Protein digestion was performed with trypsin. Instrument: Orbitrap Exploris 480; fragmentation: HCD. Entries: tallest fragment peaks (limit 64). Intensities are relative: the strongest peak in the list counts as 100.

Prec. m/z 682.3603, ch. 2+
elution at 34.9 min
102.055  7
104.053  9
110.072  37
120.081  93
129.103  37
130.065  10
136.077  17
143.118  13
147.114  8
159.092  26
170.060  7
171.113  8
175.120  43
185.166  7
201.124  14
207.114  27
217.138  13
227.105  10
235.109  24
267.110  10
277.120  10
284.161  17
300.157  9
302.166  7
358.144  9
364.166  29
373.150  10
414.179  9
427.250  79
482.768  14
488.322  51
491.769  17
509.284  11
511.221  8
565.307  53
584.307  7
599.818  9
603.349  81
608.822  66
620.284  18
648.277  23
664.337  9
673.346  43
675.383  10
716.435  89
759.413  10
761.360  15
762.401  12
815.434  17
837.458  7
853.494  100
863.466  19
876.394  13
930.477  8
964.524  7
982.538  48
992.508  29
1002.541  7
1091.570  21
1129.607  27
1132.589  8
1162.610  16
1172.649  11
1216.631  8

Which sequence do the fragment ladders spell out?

Converting the precursor at m/z 682.3603 (2+) to neutral mass gives 1362.706 Da.

Take water plus a proton (19.018) as the start and read the y series from the C-terminus:
y1 175.120: +156.102 = R
y? 488.322: +313.202 = a stretch of undetermined residues
y? 603.349: +115.027 = D
y? 716.435: +113.086 = L/I
y? 853.494: +137.059 = H
y? 982.538: +129.044 = E
y? 1129.607: +147.069 = F
y? 1216.631: +87.024 = S
From: last y ion; to: whole peptide (MH+); difference: 147.08 = F

b fragments, read from the N-terminus, starting with one proton (1.007):
b2 235.109: +234.102 = a gap that could be A + Y, or F + S, or H + P
b4 511.221: +276.112 = a gap that could be E + F
b5 648.277: +137.056 = H
b6 761.360: +113.083 = L/I
b7 876.394: +115.034 = D

From these steps alone: FSFEHLD<313.202>R. Read L as L or I.

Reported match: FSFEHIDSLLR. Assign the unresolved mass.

SLL weighs 313.200, for the gap of 313.202.
Calculated mass 1362.693 Da; observed 1362.706 Da.

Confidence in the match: 99%
Ion assignments:
y7	853.494
imm F	120.081
y6	716.435
y5	603.349
y7^2	427.250
y10^2	608.822
y9^2	565.307
y4	488.322
y8	982.538
p-H2O^2	673.346
y1	175.120
imm H	110.072
b3-H2O	364.166
a2	207.114
y9	1129.607
b2	235.109
b5	648.277
a5	620.284
y8^2	491.769
b6	761.360
y8-H2O^2	482.768
int. SL	201.124
b7	876.394
int. EH	267.110
int. FE	277.120
int. FEH	414.179
y10-H2O^2	599.818
y10	1216.631
b4	511.221
y8-H2O	964.524
imm E	102.055
Further peaks fit a co-eluting peptide: WGELGIDLAVETSGTVKDR/3 at m/z 682.69, with b3 373.150, y6 675.383, y8 863.466, y9 992.508, y10 1091.570, y11 1162.610